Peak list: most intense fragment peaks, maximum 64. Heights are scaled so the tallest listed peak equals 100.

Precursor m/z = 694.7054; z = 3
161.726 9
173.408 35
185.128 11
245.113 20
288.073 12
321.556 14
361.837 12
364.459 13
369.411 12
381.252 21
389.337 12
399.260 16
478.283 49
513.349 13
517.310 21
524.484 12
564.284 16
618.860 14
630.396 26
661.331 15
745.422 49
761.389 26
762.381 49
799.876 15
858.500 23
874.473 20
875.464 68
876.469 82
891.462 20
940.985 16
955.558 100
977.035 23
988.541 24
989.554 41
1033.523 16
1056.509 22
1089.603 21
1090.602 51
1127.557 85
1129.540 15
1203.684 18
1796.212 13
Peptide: MDENRPLSLAPIDLSALAR (confidence 0.90)
Modified residues: none
Elemental formula: C89H152N26O29S
Calculated monoisotopic mass: 2081.0939 Da
Bonds covered: 6 of 18
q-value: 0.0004
Neutral mass: 2081.094 Da
Order not shown by the fragments: M1-L9, S15-R19
Interpreted peaks: 478.283 -> y9(2+), 517.310 -> y5, 564.284 -> b10(2+), 630.396 -> y6, 745.422 -> y7, 858.500 -> y8, 955.558 -> y9, 1056.509 -> b9, 1127.557 -> b10

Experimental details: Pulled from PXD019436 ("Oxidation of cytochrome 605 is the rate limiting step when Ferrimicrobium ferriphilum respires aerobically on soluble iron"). In terms of species, the sample is from Ferrimicrobium acidiphilum DSM 19497. Experimental condition: strain: DSM 19497; material: cells. Proteins were proteolysed with trypsin. Spectra from Orbitrap Fusion, fragmentation method HCD.